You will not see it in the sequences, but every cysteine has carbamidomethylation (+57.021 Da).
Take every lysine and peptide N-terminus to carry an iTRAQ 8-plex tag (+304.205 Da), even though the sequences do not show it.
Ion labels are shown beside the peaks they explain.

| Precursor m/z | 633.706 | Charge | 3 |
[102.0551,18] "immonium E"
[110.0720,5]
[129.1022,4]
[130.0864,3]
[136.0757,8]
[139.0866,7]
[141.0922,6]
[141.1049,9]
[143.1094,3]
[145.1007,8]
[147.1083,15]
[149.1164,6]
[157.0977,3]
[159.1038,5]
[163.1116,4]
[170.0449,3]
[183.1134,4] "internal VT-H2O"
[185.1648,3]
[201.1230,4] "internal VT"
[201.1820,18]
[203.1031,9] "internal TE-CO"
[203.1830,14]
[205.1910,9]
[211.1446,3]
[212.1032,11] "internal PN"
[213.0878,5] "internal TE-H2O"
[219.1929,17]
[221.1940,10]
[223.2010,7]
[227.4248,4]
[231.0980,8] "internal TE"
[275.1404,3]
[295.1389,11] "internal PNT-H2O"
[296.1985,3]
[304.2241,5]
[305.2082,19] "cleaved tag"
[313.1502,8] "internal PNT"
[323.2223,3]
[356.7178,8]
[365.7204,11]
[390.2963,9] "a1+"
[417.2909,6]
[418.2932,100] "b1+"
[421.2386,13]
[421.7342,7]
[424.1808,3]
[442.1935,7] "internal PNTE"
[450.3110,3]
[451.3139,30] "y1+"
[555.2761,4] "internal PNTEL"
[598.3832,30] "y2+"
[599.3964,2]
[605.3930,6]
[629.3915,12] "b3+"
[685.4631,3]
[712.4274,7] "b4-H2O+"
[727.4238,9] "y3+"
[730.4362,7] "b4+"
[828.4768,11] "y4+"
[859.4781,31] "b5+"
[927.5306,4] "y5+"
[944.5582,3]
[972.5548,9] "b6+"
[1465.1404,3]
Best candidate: LPNTELVTEFK - almost certain, 99%
Elemental formula: C73[13C]14H143N19[15N]2O25
Monoisotopic mass: 1898.0974 Da
Matched intensity: 59%
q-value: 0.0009
From protein: Apolipoprotein F (LOC102189464, A0A452DNE9)
Position in protein: 175-185
Organism: Capra hircus
Measured neutral mass: 1898.096 Da

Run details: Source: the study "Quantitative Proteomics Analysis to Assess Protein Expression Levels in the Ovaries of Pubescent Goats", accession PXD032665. The biological source of the sample is Capra hircus. The sample: strain: Anhui white goat; material: ovary; itraq mix: prepubertal and pubertal ovaries. For digestion, trypsin was used. Spectrometer: Q Exactive HF.